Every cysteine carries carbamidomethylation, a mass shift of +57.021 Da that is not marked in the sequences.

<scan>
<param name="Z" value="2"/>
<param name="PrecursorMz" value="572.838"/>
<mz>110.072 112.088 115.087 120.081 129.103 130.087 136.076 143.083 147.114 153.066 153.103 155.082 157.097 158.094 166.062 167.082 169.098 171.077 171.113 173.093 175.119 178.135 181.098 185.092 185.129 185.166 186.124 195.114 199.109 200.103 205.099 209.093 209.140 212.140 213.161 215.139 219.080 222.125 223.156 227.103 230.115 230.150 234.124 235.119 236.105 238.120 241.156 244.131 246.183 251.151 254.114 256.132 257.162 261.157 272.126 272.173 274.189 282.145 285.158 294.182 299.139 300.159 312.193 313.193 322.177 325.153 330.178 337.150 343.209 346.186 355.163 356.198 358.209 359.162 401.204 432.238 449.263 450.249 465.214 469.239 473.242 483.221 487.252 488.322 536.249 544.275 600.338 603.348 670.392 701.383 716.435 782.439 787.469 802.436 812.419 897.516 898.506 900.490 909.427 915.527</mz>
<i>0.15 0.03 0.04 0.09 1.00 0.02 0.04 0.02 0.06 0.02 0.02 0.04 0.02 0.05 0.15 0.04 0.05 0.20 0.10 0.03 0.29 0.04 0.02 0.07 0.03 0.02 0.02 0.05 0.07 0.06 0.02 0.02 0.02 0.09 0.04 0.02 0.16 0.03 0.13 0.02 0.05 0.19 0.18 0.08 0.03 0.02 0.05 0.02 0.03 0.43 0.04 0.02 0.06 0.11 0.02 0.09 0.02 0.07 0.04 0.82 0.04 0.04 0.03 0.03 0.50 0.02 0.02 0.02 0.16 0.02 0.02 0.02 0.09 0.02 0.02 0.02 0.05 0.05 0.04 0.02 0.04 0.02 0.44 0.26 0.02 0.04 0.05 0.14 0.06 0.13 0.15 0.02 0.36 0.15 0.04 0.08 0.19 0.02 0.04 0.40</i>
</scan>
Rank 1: TKQALDTLVR (confidence 0.99)
Monoisotopic mass: 1143.6612 Da; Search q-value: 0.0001; Protein match: Elongation factor 3 (NCU07922, Q7S9Z6); Residues: 316-325; Measured neutral mass: 1143.661 Da
Marked peaks:
R-NH3 immonium: 112.088
y1-NH3: 158.094
y1: 175.119
b2-H2O: 212.140
b2: 230.150
y2-NH3: 257.162
y2: 274.189
b3: 358.209
internal ALDT: 401.204
y8-H2O++: 449.263
y4: 488.322
y5: 603.348
y6: 716.435
y7: 787.469
y8-H2O: 897.516
y8-NH3: 898.506
y8: 915.527

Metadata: Sample source (organism): Neurospora crassa. The sample: strain: FGSC 2489; genotype: wild type; medium: Vogel's salts, pre-grown on 2% sucrose; treatment: D-xylose; dose: 2 mM; time: 2 minute. The sample was digested using trypsin. Acquisition was done on Q Exactive.